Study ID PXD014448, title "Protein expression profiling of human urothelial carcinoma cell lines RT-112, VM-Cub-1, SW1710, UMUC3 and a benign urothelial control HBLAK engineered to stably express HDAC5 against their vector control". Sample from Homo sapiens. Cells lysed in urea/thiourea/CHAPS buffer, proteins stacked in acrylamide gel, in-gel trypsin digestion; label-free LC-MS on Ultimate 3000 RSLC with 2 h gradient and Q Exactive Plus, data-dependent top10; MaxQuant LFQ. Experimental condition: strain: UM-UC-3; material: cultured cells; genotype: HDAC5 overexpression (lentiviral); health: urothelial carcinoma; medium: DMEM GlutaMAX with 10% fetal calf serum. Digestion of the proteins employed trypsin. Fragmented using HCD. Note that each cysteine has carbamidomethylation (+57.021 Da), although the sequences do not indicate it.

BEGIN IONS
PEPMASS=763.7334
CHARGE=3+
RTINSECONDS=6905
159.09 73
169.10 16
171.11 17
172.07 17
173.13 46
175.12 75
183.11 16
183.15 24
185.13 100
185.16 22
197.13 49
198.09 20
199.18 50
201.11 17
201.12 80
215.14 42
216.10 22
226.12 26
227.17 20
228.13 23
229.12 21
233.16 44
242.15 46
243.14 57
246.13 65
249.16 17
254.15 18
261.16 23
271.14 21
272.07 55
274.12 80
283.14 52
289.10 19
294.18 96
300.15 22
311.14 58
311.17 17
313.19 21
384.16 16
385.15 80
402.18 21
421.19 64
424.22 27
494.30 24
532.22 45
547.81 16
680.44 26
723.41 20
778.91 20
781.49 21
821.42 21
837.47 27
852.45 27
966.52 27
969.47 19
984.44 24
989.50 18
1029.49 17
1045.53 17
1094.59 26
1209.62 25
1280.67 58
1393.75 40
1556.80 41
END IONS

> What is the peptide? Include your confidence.
ALQCLFYLADKETIESLFK
Confidence in the match: confident

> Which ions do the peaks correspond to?
294.18 is y2+ | 494.30 is y4+ | 837.47 is y7+ | 966.52 is y8+ | 1094.59 is y9+ | 547.81 is y9++ | 1209.62 is y10+ | 1280.67 is y11+ | 1393.75 is y12+ | 1556.80 is y13+ | 778.91 is y13++ | 852.45 is y14++ | 185.13 is b2+ | 313.19 is b3+ | 989.50 is b17-H2O++ | 300.15 is internal LAD | 402.18 is internal LQC | 421.19 is internal CLF | 424.22 is internal LFY